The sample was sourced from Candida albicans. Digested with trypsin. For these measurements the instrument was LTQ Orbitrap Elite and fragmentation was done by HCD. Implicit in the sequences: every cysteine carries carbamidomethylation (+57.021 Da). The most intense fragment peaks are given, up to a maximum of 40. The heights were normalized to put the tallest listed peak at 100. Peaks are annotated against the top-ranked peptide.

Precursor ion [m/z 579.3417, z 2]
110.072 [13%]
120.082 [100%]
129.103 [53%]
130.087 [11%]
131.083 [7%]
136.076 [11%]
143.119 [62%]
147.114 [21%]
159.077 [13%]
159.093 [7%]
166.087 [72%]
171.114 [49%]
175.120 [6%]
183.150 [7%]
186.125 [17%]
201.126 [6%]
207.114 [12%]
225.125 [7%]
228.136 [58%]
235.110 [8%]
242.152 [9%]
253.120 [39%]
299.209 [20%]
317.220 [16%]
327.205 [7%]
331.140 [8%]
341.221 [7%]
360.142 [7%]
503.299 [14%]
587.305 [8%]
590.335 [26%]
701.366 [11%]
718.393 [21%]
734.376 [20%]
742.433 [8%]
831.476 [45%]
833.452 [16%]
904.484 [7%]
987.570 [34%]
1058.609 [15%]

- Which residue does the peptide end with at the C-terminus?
  K (lysine).

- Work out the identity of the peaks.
  a2 at 143.12 | b3 at 228.14 | y1-H2O at 129.10 | b2 at 171.11 | y7 at 831.48 | y9 at 987.57 | y5 at 590.34 | y1 at 147.11 | y6 at 718.39 | y3-H2O at 299.21 | y3 at 317.22 | y10 at 1058.61 | y4 at 503.30 | y6-NH3 at 701.37 | y1-NH3 at 130.09 | LQ internal at 242.15 | SWG internal at 331.14 | VLQ internal at 341.22 | W immonium at 159.09 | b4 at 327.21

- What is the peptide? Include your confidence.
  VAGVLQSWGIK
Certainty: 0.99
Not ruled out: none found